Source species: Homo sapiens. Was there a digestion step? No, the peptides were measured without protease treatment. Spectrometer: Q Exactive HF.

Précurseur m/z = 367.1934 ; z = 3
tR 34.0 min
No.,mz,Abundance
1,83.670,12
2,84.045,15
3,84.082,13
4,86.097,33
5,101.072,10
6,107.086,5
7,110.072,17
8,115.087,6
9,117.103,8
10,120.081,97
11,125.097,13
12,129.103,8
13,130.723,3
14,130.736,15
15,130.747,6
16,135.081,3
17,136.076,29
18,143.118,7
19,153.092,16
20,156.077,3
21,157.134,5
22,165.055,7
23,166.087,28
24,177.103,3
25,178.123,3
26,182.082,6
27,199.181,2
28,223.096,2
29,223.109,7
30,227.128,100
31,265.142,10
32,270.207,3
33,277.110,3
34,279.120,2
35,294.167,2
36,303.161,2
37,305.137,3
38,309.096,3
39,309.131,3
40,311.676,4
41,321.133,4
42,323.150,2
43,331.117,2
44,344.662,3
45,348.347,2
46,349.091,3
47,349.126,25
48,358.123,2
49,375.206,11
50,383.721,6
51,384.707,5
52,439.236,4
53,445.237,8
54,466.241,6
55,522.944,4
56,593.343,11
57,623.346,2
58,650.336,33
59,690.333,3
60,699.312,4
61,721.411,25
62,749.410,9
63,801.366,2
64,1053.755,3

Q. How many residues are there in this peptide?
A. Number of residues: 9.

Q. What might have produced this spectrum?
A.
1) VQHREVQGF: 0.98

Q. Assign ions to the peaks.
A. 120.081 is imm. F; 650.336 is b(5); 166.087 is y(1); 721.411 is a(6); 110.072 is imm. H; 84.045 is imm. E-H2O; 375.206 is b(6)++; 101.072 is imm. Q; 749.410 is b(6); 223.109 is y(2); 439.236 is b(7)++

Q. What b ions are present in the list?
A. b5, b6 and b7.

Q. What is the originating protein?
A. Gelsolin (GSN, P06396), residues 144 to 152 (not unique: other genes encoding it, 1).